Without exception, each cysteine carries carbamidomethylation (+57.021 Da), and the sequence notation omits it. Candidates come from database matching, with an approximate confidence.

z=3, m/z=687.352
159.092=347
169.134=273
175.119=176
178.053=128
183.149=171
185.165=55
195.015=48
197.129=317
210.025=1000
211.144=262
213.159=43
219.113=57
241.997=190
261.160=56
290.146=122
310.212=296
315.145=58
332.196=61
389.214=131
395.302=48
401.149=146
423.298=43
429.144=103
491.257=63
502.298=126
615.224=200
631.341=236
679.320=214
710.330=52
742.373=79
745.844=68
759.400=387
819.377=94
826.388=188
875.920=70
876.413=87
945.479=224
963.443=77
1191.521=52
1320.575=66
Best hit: LPVIFAVENNHFGMGTSAR [0.99]
Mods: none
Chemical formula: C92H142N26O26S
Share of listed intensity explained: 30%
Bond coverage: 11 of 18
Protein: pyruvate dehydrogenase (acetyl-transferring) (LtaPh_1813400, A0A640KF87)
Neutral mass: 2059.034 Da
Stretches of unproven order: L1-P2, E8-N10, G13-M14, G15-A18
Assignments:
175.119  y1
491.257  y5
679.320  y7
826.388  y8
963.443  y9
1320.575  y12
710.330  y13 2+
745.844  y14 2+
819.377  y15 2+
875.920  y16 2+
211.144  b2
310.212  b3
423.298  b4
183.149  a2
395.302  a4
332.196  internal IFA

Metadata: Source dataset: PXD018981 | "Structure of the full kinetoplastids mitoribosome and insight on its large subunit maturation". Species listed for the study: Leishmania tarentolae and Trypanosoma cruzi cruzi. Proteolytic enzyme: trypsin. The instrument was Q Exactive.